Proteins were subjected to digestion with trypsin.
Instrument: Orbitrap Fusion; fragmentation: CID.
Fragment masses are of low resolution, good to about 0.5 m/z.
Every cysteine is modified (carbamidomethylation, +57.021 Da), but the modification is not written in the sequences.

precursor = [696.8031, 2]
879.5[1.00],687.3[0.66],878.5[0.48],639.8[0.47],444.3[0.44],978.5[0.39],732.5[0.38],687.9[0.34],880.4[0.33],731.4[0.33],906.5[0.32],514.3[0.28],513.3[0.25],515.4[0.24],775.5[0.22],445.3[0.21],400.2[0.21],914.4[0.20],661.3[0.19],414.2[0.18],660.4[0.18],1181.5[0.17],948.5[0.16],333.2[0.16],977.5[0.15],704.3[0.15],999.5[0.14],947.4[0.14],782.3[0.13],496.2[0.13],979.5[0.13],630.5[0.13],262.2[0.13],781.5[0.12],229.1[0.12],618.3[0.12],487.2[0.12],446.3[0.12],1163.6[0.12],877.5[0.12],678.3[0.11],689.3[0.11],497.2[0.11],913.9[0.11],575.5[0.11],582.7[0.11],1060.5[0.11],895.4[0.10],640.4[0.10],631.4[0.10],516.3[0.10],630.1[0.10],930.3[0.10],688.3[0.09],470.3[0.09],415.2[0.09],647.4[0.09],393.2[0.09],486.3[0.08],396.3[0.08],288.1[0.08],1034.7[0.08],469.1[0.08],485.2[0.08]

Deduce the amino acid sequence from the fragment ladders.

From precursor m/z 696.8031 and charge 2+, the neutral mass comes to 1391.592 Da.

Series: y; read from: C-terminus; start: water plus a proton (19.018):
y2 262.2: +243.2 = a gap that may be D + K/Q, or E + N, or G + W, or R + S (this step gives no order)
y3 333.2: +71.0 = A
y5 575.5: +242.3 = a gap that may be E + L/I, or K/Q + N (this step gives no order)
y6 704.3: +128.8 = E
y7 775.5: +71.2 = A
y8 906.5: +131.0 = M
y9 1034.7: +128.2 = K/Q
Interval from the last y ion to the full peptide (MH+): 357.9 = residues left unassigned

b ladder (N-terminus first), start = proton (1.007):
b? 288.1: +287.1 = a gap that may be M + R, or T + W (this step gives no order)
b? 487.2: +199.1 = a gap that may be A + K/Q (this step gives no order)
b? 618.3: +131.1 = M
b? 689.3: +71.0 = A
b? 947.4: +258.1 = maybe E + E
b? 1060.5: +113.1 = L/I
From the last b ion to the whole peptide (MH+, less water): 314.1 = a gap that may be K/Q + W (this step gives no order)

Between the cleavages of b 288.1 and y 1034.7, by the precursor mass: 70.8 = A
Between the cleavages of b 947.4 and y 575.5, by the precursor mass: 129.3 = E

That gives [287.1 Da]A(K/Q)MAEELA[243.2 Da]; these steps do not settle the rest. Any L could be I.

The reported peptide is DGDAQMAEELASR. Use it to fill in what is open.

- DGD: calculated 287.075, observed 287.1
- SR: calculated 243.133, observed 243.2
Total: 1391.599 Da calculated, 1391.592 Da from the precursor.

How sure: almost certain
Annotation: {"262.2": "y2", "288.1": "b3", "333.2": "y3", "469.1": "b5-H2O", "470.3": "b5-NH3", "487.2": "b5", "575.5": "y5", "618.3": "b6", "639.8": "y12^2", "687.9": "parent-H2O^2", "689.3": "b7", "704.3": "y6", "775.5": "y7", "906.5": "y8", "930.3": "b9-NH3", "947.4": "b9", "1034.7": "y9", "1060.5": "b10"}